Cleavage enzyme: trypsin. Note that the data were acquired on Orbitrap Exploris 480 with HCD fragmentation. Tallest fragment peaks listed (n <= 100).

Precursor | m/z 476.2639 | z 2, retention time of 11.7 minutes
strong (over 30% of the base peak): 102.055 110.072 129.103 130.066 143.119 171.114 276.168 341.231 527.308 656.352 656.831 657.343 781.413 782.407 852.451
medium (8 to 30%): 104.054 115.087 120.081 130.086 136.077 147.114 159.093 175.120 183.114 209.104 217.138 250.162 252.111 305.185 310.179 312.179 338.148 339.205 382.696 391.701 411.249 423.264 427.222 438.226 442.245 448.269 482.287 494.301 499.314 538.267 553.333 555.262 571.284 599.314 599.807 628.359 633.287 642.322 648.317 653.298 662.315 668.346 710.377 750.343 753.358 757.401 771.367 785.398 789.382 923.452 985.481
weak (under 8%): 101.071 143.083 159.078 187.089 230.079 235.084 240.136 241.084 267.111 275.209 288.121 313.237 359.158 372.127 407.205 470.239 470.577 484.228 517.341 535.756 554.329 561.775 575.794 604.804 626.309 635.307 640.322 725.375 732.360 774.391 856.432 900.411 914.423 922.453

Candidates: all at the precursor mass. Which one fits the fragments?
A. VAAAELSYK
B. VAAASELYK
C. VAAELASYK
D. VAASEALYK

Pick D, VAASEALYK. Matching b and y ions: 6 for A, 7 for B, 6 for C and 9 for D.

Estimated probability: 99%
Marked peaks:
imm E 102.055
y(1)-H2O 129.103
y(1)-NH3 130.086
imm Y 136.077
a(2) 143.119
y(1) 147.114
b(2) 171.114
internal ASE 288.121
y(2) 310.179
y(5)++ 312.179
internal AASE 359.158
y(7)-NH3++ 382.696
y(3) 423.264
y(4) 494.301
y(6) 710.377
y(7) 781.413
y(8) 852.451
Likely interfering peptide: RIAWEEAEHASK (3+), giving y(3) 305.185, b(3) 341.231, y(4) 442.245, y(5) 571.284, y(6) 642.322, b(5) 656.352, y(7) 771.367, b(6) 785.398, b(7) 856.432, y(8) 900.411, b(8) 985.481